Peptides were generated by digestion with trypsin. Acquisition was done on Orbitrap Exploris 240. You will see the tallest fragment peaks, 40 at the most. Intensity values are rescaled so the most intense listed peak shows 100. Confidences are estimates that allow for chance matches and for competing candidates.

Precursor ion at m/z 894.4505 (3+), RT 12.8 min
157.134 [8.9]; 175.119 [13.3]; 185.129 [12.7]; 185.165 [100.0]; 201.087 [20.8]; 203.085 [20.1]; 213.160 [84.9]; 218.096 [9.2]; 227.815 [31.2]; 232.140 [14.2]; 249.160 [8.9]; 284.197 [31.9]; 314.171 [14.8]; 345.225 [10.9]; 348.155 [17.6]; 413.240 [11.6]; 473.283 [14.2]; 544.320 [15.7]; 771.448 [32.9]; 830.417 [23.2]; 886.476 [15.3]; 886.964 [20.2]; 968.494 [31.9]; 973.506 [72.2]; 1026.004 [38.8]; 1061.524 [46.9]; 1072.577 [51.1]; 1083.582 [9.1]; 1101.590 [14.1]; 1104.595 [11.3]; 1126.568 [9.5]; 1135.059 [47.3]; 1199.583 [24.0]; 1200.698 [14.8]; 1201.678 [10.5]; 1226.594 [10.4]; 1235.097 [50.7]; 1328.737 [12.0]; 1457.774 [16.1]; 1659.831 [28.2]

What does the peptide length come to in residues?
Residue count: 24.

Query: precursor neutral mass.
(m/z − 1.00728) × 3 = 2680.330 Da.

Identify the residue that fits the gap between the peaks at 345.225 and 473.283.
Observed difference: 128.058. Matching residue: glutamine (Q). Residue mass: 128.059.

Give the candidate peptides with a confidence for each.
VLAEFADYLSDEQKVSDNLAQLGR
Conf.: 0.99
Close rivals: none

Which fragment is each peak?
157.134 LA-CO internal; 175.119 y1; 185.129 LA internal; 185.165 a2; 201.087 AE internal; 213.160 b2; 232.140 y2; 284.197 b3; 314.171 LAE internal; 345.225 y3; 348.155 AEF internal; 413.240 b4; 473.283 y4; 544.320 y5; 771.448 y7; 830.417 y15^2; 886.476 y8; 886.964 y16^2; 968.494 y17^2; 973.506 y9; 1026.004 y18^2; 1061.524 y19^2; 1072.577 y10; 1135.059 y20^2; 1199.583 y21^2; 1226.594 y22-NH3^2; 1235.097 y22^2; 1328.737 y12; 1457.774 y13; 1659.831 y15

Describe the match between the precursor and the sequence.
Error in ppm: -1.8 (calculated m/z 894.4521).

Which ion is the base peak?
m/z 185.165, ion a2, the first 2 residues (VL), charge 1+, minus CO.

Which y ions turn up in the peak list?
y1, y2, y3, y4, y5, y7, y8, y9, y10, y12, y13, y15, y16, y17, y18, y19, y20, y21 and y22.

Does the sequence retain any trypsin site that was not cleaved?
The count is 1, after K14.